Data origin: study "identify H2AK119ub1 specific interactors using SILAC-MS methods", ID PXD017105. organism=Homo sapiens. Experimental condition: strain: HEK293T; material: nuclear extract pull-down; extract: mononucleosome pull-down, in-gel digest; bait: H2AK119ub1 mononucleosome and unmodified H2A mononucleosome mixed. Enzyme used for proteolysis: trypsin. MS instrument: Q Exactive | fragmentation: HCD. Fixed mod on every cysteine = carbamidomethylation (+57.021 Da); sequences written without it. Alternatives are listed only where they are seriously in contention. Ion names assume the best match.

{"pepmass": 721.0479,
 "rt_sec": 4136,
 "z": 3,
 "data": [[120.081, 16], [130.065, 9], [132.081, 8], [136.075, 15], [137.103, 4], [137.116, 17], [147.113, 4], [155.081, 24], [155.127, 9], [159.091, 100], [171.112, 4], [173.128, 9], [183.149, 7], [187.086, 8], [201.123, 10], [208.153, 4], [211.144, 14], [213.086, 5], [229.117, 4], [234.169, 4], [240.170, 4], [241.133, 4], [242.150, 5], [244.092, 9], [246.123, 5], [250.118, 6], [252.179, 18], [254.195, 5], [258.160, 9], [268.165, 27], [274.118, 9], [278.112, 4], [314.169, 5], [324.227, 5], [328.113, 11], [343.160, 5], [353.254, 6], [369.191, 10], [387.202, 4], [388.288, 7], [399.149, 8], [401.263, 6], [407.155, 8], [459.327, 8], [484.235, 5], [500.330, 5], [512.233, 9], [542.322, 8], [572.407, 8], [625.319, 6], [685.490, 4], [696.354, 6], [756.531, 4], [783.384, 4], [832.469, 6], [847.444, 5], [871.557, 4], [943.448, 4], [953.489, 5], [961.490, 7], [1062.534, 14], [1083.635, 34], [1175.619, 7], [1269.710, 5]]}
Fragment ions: 136.075: Y immonium | 137.116: y1-H2O+ | 155.127: y1+ | 159.091: W immonium | 173.128: a2+ | 201.123: b2+ | 208.153: int AK(+8) | 213.086: int PD | 229.117: int VE | 234.169: y2-H2O+ | 244.092: int EN | 246.123: int SW-CO | 250.118: int NY-CO | 252.179: y2+ | 274.118: int SW | 278.112: int NY | 328.113: int PDD | 343.160: int VEN | 369.191: b3-H2O+ | 387.202: b3+ | 388.288: y3+ | 399.149: int PDDA | 407.155: int ENY | 459.327: y4+ | 512.233: int PDDAL | 542.322: y10++ | 572.407: y5+ | 625.319: int PDDALL | 685.490: y6+ | 756.531: y7+ | 871.557: y8+ | 1083.635: y10+ | 1269.710: y11+
Matches:
#1 LSWVENYWPDDALLAK(+8)PK(+8), probability 99%
PTMs: a heavy SILAC label on K16 and a heavy SILAC label on K18 | Calculated monoisotopic mass: 2160.1226 Da | Precursor error: -0.4 ppm | Share of listed intensity explained: 61% | Bond coverage: 12 of 17 | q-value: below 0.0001 | Protein's organism: Homo sapiens | Measured neutral mass: 2160.122 Da | Order taken from the database: L1-S2, V4-Y7, P9-D10